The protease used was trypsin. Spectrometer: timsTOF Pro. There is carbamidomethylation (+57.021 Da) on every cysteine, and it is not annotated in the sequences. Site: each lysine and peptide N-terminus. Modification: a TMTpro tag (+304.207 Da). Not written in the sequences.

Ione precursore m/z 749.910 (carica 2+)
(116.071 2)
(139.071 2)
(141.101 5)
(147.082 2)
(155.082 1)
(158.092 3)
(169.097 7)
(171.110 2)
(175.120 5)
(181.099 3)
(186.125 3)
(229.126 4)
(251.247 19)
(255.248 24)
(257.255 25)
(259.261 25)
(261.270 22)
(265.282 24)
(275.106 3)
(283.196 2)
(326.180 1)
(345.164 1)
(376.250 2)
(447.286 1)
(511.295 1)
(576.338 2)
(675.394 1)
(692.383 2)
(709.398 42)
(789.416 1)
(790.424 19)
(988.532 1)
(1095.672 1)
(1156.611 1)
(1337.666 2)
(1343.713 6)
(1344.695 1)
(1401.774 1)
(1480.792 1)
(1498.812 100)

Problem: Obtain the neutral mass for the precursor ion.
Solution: The value is 1497.805 Da, the product of (m/z − 1.00728) and 2.

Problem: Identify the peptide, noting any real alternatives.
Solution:
#1 AAEVDPTPAPAR, near certain

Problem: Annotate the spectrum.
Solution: 175.120 y1; 511.295 y5; 709.398 y7; 376.250 b1; 447.286 b2; 576.338 b3; 675.394 b4; 790.424 b5; 988.532 b7; 1156.611 b9; 158.092 y1-NH3; 229.126 y2-NH3; 326.180 y3-NH3; 692.383 y7-NH3; 1498.812 prec

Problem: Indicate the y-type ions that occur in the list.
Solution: y1, y5 and y7.

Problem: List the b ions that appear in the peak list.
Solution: b1, b2, b3, b4, b5, b7 and b9.

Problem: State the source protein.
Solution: Alpha-tubulin N-acetyltransferase 1 (Atat1, A0A9J7H757), residues 260 to 271.